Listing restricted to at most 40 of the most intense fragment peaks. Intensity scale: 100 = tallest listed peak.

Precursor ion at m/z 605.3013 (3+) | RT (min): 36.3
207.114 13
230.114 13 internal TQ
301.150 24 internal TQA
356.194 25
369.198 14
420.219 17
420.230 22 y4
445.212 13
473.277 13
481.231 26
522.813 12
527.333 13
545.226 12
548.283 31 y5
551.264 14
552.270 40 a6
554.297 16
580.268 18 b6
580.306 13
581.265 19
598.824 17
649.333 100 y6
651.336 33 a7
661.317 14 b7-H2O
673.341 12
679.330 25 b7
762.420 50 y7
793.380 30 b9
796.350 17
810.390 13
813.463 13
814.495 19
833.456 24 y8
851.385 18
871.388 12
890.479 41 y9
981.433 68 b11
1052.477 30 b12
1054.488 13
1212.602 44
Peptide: GAWGHAVGGMGAITQAMAK
Estimated probability: 0.99
Calculated monoisotopic mass: 1812.8763 Da; Precursor error: +3.2 ppm; Share of listed intensity explained: 59%; Cleavages seen: 9 of 18; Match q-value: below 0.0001; Protein: Pyridine nucleotide-disulfide oxidoreductase domain-containing protein 2 (CCNA_03221, A0A0H3CEC1); Position in protein: 236-254; Protein's organism: Caulobacter vibrioides

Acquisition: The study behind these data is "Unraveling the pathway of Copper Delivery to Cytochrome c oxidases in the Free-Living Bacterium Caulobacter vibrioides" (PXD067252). The specimen is from Caulobacter vibrioides NA1000. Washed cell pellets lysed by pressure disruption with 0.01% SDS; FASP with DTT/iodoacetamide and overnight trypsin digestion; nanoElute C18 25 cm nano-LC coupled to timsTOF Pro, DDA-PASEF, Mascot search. Sample conditions: strain: NA1000; material: whole cells. The protease used was trypsin. What were the spectra measured on? timsTOF Pro.